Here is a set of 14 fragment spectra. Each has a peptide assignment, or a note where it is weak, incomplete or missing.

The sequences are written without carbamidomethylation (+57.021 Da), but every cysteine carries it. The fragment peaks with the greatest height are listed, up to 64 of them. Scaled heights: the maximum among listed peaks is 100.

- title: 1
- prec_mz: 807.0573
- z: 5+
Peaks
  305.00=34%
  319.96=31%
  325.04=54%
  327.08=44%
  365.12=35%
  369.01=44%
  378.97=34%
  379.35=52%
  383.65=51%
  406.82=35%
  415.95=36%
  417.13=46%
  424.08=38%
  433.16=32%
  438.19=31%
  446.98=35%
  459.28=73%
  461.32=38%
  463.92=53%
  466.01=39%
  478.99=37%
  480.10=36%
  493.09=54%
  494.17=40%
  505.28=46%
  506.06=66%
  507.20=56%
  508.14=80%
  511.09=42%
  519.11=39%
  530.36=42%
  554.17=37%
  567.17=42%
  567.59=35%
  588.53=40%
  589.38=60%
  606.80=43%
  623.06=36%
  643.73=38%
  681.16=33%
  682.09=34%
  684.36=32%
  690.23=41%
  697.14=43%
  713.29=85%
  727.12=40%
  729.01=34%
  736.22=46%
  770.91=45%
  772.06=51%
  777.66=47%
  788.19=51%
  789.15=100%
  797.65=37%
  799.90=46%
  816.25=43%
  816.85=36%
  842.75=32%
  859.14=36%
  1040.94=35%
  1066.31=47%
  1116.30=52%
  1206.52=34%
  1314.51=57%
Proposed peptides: unassigned
Neutral mass: 4030.250 Da

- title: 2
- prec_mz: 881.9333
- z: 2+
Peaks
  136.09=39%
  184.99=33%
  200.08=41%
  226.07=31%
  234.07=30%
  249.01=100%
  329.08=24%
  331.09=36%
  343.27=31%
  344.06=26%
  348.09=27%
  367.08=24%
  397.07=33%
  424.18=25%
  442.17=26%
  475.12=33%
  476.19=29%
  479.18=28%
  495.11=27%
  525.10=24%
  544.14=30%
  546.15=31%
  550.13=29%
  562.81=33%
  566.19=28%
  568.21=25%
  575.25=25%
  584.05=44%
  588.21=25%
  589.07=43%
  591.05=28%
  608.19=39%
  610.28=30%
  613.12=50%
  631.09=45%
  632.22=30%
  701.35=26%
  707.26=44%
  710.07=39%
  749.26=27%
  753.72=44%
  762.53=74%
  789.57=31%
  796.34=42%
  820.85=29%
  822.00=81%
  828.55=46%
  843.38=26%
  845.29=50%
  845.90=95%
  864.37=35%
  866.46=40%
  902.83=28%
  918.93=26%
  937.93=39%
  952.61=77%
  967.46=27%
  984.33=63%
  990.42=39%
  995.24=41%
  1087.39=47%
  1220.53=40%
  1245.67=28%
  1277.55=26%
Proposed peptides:
* M[+15.9949]TYLETSDVVLFNSK [leaning]
Neutral mass: 1761.852 Da
Ions assigned: 249.01 [b(2)] | 707.26 [y(6)] | 136.09 [Y immonium] | 608.19 [y(5)] | 234.07 [y(2)] | 348.09 [y(3)] | 495.11 [y(4)] | 525.10 [b(4)]

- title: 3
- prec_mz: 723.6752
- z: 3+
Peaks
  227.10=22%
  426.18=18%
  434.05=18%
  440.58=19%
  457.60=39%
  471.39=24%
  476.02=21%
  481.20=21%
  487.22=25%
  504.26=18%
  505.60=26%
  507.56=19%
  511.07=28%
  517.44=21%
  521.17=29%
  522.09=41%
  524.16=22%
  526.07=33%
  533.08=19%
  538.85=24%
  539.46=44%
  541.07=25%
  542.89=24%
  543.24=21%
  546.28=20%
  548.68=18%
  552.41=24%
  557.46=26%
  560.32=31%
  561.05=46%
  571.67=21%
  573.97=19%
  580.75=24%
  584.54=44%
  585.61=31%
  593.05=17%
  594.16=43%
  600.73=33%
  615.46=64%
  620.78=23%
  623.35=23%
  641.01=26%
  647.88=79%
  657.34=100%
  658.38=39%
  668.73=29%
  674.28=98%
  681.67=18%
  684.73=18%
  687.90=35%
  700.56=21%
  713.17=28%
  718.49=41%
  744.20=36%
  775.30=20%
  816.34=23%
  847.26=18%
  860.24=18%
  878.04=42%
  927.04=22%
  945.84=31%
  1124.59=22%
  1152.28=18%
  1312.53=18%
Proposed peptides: unidentified
Neutral mass: 2168.004 Da

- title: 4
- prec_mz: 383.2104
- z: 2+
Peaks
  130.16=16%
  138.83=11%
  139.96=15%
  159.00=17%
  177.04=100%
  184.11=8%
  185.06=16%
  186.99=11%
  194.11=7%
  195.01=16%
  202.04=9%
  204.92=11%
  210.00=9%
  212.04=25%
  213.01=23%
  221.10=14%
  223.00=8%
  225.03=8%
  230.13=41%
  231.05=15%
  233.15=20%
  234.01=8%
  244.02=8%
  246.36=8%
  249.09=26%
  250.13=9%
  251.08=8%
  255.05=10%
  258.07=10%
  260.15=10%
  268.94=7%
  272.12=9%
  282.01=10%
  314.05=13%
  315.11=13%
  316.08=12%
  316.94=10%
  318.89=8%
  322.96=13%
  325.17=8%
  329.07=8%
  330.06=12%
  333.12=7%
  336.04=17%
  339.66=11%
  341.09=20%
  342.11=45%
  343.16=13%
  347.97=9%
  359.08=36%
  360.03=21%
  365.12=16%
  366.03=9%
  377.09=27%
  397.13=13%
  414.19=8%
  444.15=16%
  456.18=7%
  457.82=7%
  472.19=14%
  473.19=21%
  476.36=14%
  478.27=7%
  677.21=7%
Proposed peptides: no confident match
Neutral mass: 764.406 Da

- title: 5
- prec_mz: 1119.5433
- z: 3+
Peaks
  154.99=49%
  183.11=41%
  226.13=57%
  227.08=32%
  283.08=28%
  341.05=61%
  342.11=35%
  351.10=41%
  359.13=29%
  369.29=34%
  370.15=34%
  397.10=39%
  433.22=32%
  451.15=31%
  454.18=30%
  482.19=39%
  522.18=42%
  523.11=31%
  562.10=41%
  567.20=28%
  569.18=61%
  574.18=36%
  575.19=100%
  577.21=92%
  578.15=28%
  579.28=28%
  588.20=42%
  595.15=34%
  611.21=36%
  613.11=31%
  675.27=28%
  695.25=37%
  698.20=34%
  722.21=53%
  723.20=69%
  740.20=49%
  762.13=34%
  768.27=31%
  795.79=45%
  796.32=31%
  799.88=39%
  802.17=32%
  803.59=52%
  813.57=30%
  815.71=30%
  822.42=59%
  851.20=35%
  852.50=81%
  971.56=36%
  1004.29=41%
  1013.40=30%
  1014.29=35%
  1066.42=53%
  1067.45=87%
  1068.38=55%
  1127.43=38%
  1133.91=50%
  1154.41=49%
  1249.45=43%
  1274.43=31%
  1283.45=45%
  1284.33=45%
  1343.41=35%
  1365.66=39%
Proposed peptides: no confident match
Neutral mass: 3355.608 Da

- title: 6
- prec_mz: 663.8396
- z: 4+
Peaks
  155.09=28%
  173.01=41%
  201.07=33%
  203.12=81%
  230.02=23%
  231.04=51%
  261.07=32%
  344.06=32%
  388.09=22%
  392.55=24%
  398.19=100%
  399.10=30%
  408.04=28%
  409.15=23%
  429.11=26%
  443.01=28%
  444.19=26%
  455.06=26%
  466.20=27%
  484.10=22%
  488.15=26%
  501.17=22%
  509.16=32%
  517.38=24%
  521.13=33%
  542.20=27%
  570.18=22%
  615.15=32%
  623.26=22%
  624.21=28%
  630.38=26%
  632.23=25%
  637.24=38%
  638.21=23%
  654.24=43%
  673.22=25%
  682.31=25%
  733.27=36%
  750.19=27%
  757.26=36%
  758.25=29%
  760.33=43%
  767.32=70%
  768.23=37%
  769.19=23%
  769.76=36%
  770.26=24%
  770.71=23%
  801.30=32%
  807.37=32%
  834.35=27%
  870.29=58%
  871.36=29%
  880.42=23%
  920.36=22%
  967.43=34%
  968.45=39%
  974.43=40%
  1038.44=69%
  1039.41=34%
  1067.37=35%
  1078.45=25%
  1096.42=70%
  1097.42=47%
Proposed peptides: no confident match
Neutral mass: 2651.329 Da

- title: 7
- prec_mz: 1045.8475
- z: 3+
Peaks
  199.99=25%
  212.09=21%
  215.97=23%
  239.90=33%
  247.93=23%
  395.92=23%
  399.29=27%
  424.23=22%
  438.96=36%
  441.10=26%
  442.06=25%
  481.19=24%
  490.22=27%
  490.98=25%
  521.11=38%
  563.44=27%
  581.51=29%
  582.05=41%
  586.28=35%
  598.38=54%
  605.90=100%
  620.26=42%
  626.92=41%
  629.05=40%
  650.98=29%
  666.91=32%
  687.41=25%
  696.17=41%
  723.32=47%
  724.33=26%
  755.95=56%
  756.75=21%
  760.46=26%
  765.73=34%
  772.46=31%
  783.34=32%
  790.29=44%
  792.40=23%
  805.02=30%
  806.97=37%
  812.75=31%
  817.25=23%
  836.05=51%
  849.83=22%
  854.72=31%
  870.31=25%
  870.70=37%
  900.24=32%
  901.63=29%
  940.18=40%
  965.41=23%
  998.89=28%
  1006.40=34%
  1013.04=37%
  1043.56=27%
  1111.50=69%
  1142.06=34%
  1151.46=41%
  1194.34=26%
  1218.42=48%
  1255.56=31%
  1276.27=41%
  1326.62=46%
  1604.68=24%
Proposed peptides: unassigned
Neutral mass: 3134.521 Da

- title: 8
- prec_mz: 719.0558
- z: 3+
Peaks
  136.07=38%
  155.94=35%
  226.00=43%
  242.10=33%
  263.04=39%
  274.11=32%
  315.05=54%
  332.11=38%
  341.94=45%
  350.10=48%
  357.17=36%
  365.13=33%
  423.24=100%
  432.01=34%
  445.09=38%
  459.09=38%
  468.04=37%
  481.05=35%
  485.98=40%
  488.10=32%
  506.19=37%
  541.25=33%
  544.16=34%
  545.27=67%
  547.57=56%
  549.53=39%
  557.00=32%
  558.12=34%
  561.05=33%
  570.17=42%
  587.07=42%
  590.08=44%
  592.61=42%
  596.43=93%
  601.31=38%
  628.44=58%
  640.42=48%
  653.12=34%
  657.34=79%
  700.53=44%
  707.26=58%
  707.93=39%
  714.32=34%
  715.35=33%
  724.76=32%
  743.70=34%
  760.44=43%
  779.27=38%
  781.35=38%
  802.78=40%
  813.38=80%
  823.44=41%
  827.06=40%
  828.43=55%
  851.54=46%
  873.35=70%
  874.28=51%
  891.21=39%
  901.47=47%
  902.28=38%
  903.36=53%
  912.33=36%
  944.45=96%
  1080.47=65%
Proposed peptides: no reliable match
Neutral mass: 2154.146 Da

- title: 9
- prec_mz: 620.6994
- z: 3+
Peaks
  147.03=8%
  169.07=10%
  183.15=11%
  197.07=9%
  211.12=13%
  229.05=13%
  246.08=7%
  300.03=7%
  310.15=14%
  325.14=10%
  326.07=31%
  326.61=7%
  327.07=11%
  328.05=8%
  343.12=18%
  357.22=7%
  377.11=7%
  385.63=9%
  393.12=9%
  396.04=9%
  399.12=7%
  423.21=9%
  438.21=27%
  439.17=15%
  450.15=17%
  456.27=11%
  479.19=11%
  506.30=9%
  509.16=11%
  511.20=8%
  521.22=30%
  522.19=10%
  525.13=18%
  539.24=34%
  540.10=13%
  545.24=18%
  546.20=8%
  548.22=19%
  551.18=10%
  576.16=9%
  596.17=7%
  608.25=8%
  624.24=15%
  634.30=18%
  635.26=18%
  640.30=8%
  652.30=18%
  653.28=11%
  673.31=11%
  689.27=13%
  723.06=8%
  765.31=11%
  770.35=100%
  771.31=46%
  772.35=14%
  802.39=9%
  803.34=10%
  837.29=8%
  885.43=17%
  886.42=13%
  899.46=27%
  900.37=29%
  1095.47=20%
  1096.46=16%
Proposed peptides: unidentified
Neutral mass: 1859.076 Da

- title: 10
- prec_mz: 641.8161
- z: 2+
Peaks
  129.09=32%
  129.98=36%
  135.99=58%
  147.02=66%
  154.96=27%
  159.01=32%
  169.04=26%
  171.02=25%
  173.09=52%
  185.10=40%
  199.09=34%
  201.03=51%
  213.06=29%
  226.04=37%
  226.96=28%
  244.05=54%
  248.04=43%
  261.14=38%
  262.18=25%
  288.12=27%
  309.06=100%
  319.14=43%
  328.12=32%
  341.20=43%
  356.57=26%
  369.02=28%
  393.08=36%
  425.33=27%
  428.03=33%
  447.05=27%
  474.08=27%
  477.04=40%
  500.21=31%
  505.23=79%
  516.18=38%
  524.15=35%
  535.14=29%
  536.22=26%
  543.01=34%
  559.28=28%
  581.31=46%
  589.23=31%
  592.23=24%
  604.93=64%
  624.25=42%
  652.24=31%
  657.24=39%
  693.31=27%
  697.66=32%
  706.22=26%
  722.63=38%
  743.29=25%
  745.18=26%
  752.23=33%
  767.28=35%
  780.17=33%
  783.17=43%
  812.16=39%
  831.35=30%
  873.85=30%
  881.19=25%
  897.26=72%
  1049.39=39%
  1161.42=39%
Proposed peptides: none found
Neutral mass: 1281.618 Da

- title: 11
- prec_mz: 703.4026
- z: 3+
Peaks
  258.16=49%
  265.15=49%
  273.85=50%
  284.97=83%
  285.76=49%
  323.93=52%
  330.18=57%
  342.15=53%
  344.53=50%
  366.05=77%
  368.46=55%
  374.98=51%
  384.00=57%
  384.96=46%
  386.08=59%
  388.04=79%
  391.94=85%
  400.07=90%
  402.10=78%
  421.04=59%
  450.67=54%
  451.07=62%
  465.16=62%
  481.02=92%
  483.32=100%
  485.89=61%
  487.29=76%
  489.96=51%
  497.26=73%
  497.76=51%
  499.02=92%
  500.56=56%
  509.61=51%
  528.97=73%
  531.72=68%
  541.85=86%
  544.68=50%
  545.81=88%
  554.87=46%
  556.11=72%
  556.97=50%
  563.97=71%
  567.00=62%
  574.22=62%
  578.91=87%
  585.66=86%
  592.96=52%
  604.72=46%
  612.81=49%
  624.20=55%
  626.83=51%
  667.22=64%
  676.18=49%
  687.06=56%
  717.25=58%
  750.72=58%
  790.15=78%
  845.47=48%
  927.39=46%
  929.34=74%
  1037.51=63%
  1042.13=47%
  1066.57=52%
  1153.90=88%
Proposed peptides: no confident match
Neutral mass: 2107.186 Da

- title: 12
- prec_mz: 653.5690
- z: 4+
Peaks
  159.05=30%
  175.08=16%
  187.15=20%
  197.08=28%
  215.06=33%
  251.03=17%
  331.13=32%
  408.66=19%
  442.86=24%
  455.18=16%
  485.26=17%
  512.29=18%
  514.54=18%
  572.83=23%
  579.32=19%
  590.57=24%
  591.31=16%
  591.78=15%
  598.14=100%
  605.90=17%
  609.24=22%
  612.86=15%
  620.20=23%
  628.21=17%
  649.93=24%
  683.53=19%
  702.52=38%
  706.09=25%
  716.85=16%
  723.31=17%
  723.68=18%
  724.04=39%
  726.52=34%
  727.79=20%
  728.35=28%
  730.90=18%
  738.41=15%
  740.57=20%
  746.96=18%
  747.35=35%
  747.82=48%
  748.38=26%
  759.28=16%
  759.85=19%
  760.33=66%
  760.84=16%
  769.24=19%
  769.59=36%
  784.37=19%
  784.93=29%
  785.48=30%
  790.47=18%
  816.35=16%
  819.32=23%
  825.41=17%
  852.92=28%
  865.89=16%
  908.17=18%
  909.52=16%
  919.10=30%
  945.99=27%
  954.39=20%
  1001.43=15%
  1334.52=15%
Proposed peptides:
* EIEASQGQHISSQPTQSPIM[+15.9949]DRR [tentative]
Neutral mass: 2610.247 Da
Ions assigned: 760.33 [y(13)(2+)] | 215.06 [a(2)] | 331.13 [y(2)] | 706.09 [y(5)] | 590.57 [b(11)(2+)] | 442.86 [b(4)] | 790.47 [y(21)(3+)] | 723.68 [y(19)(3+)] | 746.96 [b(14)(2+)] | 816.35 [y(14)(2+)] | 175.08 [y(1)]

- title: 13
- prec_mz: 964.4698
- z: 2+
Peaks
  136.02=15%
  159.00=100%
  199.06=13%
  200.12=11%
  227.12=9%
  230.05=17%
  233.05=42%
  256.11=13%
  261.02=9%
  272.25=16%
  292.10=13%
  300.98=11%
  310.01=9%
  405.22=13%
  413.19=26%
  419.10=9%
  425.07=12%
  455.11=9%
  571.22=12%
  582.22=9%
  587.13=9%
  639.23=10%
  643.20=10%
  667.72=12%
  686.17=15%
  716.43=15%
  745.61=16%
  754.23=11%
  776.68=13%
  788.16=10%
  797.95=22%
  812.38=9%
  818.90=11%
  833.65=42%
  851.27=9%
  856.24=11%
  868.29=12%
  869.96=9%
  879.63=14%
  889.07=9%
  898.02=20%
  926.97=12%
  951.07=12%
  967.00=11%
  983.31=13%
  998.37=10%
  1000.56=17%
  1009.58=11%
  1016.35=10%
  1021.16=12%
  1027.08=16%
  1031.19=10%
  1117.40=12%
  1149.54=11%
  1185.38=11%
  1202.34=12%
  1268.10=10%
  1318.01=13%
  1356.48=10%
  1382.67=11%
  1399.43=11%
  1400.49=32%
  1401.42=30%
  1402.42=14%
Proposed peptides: unassigned
Neutral mass: 1926.925 Da

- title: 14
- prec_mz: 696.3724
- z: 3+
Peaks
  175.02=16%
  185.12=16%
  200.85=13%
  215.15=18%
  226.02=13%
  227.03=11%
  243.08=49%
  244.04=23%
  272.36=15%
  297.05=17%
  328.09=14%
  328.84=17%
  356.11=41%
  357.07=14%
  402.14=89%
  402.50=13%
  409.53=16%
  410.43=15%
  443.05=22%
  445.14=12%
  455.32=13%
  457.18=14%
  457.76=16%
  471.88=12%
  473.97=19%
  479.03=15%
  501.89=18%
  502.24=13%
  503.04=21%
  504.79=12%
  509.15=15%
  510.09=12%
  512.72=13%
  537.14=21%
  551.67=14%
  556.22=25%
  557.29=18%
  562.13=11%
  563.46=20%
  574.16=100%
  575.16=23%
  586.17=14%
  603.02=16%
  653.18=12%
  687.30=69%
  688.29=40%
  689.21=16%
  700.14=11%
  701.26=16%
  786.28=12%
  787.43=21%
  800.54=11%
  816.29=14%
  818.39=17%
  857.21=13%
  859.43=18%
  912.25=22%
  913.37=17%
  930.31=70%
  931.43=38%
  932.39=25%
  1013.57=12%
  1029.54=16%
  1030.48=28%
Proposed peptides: not identified
Neutral mass: 2086.095 Da

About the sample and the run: Source species: Trichodesmium erythraeum IMS101. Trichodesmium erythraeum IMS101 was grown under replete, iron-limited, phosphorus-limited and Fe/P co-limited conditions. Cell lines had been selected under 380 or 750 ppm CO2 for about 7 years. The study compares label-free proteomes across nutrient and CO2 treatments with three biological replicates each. Sample conditions: strain: IMS101. For digestion, trypsin was used. These spectra were measured on Orbitrap Fusion. Fragment m/z values are accurate only to about 0.5.